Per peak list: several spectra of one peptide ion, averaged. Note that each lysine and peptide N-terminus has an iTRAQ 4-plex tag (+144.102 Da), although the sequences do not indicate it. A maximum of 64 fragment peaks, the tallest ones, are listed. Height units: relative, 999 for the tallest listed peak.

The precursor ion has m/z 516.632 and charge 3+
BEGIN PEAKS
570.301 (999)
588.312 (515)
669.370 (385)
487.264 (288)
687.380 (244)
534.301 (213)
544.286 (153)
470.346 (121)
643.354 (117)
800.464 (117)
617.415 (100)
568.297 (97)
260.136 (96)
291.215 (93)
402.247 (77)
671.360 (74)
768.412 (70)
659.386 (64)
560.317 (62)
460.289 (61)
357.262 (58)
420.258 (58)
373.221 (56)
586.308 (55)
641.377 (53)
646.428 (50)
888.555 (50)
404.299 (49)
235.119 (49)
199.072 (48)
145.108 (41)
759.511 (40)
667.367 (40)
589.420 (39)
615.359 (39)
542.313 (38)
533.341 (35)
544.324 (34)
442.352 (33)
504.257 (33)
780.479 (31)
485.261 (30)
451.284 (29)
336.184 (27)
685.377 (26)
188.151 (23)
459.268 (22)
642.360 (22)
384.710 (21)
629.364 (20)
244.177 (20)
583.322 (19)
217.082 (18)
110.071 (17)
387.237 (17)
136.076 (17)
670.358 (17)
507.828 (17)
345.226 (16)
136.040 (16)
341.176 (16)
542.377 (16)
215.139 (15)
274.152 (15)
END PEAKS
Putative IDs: {"VILFYPHNEK": "99%"}
Modified residues: only the fixed ones | Molecular formula: C69[13C]6H114N16[15N]2O17 | Monoisotopic mass: 1546.8751 Da | Order taken from the database: none
Ion assignments: 110.071 (immonium H), 136.076 (immonium Y), 145.108 (intact tag), 244.177 (b1), 291.215 (y1), 336.184 (y4^2), 357.262 (b2), 384.710 (y5^2), 402.247 (y2-18), 420.258 (y2), 442.352 (a3), 470.346 (b3), 534.301 (y3), 589.420 (a4), 617.415 (b4), 671.360 (y4), 768.412 (y5), 780.479 (b5)

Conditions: The sample was taken from Plasmodium falciparum. Ions fragmented via HCD.